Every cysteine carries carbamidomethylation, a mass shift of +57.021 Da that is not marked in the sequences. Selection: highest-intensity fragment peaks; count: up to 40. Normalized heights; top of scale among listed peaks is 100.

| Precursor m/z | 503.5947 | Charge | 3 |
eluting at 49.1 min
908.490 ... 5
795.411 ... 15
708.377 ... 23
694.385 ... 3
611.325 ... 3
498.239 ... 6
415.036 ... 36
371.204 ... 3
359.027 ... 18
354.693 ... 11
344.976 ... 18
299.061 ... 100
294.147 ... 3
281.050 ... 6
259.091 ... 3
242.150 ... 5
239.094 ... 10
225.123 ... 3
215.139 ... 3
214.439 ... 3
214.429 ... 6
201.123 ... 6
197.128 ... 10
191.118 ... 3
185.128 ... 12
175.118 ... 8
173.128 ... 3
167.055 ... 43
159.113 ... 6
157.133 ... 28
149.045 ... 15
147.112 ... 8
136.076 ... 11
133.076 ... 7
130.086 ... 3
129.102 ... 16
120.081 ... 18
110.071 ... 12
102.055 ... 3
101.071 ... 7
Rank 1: ALEEASLSPLGEHR, 99%
PTMs: none
Elemental formula: C64H105N19O23
Error: -0.5 ppm
Backbone bonds with an ion: 7 of 13
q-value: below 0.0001
Protein match: Connector enhancer of kinase suppressor of ras 2 (Cnksr2, Q80YA9)
Position in protein: 913-926
Species: Mus musculus
Measured neutral mass: 1507.762 Da
Residues whose order the peaks leave open: A1-L2, E3-S6, G11-H13
Peak identities: immonium E 102.055, immonium H 110.071, a2 157.133, y1 175.118, b2 185.128, y6^2 354.693, y4 498.239, y5 611.325, y6 708.377, y7 795.411, y8 908.490

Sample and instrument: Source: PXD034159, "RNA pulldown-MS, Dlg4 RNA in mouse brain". Sample organism: Mus musculus. Sample conditions: material: brain lysate; extract: RNA pulldown eluate (biotin elution). Proteins were digested with trypsin. The experiment used Q Exactive HF as its mass spectrometer.